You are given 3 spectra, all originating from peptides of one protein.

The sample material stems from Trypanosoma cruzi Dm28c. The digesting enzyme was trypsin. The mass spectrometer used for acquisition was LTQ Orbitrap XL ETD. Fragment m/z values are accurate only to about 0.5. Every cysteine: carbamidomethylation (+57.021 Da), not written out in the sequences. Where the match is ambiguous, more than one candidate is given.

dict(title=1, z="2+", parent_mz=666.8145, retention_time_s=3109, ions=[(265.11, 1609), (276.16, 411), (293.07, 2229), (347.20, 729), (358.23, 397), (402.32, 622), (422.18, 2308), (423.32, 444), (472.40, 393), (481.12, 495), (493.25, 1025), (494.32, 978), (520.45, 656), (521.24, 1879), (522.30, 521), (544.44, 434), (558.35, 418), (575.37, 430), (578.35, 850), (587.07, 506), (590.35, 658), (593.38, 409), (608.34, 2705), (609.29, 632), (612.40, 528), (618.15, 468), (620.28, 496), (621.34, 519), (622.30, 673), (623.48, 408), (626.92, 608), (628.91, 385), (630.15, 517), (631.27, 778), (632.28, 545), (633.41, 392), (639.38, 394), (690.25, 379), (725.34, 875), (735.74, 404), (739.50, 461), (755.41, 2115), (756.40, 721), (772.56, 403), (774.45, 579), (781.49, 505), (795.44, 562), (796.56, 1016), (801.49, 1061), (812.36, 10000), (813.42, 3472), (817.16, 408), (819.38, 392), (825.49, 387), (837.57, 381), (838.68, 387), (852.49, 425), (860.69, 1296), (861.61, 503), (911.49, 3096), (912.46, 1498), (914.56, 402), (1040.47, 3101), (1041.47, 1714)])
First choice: YEEVGFNFATR [confident]
Ions assigned:
* 265.11 = a2+
* 276.16 = y2+
* 293.07 = b2+
* 347.20 = y3+
* 422.18 = b3+
* 423.32 = b3+ isotope
* 493.25 = a4+
* 494.32 = y4+
* 521.24 = b4+
* 522.30 = b4+ isotope
* 578.35 = b5+
* 590.35 = y5-H2O+
* 608.34 = y5+
* 609.29 = y5+ isotope
* 725.34 = b6+
* 755.41 = y6+
* 756.40 = y6+ isotope
* 795.44 = y7-NH3+
* 812.36 = y7+
* 813.42 = y7+ isotope
* 911.49 = y8+
* 912.46 = y8+ isotope
* 1040.47 = y9+
* 1041.47 = y9+ isotope

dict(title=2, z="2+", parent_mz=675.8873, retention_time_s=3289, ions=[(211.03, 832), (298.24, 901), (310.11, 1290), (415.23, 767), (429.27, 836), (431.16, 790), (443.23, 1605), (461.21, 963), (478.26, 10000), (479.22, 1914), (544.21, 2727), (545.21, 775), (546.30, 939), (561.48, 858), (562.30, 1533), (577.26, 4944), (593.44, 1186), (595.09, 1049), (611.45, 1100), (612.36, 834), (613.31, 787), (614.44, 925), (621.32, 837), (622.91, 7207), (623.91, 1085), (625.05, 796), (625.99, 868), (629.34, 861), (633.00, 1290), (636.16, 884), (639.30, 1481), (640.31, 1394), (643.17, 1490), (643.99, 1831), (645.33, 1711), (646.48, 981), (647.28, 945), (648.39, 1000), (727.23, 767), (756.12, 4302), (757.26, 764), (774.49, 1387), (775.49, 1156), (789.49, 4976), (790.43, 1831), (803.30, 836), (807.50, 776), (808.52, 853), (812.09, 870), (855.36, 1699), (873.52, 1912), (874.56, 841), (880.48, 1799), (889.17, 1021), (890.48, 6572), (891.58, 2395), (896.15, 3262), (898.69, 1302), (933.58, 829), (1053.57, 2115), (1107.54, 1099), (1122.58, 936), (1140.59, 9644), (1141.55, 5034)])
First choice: PISYTIVVPAYK [confident]
Ions assigned:
* 211.03 = b2+
* 298.24 = b3+
* 310.11 = y2+
* 443.23 = b4-H2O+
* 461.21 = b4+
* 478.26 = y4+
* 479.22 = y4+ isotope
* 544.21 = b5-H2O+
* 562.30 = b5+
* 577.26 = y5+
* 774.49 = b7+
* 789.49 = y7+
* 790.43 = y7+ isotope
* 873.52 = b8+
* 874.56 = b8+ isotope
* 890.48 = y8+
* 891.58 = y8+ isotope
* 1053.57 = y9+
* 1122.58 = y10-H2O+
* 1140.59 = y10+
* 1141.55 = y10+ isotope

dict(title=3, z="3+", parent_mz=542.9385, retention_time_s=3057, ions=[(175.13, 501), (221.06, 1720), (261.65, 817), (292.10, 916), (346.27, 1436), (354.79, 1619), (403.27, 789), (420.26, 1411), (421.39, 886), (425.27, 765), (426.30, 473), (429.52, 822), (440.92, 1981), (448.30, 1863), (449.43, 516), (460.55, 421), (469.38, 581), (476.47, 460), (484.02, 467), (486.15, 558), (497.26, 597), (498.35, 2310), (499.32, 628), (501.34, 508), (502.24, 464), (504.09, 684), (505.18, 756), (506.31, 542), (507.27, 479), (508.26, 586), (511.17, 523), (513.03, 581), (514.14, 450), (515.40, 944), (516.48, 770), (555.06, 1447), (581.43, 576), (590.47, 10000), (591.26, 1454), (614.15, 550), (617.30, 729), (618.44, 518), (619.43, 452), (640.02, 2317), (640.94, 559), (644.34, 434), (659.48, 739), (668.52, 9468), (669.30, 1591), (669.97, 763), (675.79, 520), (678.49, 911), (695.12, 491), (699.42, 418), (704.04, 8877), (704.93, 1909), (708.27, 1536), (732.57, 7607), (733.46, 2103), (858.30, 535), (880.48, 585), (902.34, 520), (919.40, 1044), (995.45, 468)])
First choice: YGAGVAIDGDWPIHR [confident]
Ions assigned:
* 175.13 = y1+
* 221.06 = b2+
* 261.65 = y4++
* 292.10 = b3+
* 354.79 = y5++
* 425.27 = y3+
* 440.92 = y7++
* 448.30 = b5+
* 449.43 = b5+ isotope
* 498.35 = y8++
* 555.06 = y9++
* 590.47 = y10++
* 640.02 = y11++
* 668.52 = y12++
* 704.04 = y13++
* 708.27 = y5+
* 732.57 = y14++
* 880.48 = y7+
* 919.40 = b10+
* 995.45 = y8+

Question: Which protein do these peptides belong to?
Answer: Dolichol-phosphate mannosyltransferase subunit 1 (TCDM_01225, V5C000).

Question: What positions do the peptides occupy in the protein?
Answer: PISYTIVVPAYK (2-13), YGAGVAIDGDWPIHR (127-141), YEEVGFNFATR (200-210).

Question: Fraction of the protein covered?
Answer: Coverage = 38/260 residues = 15%.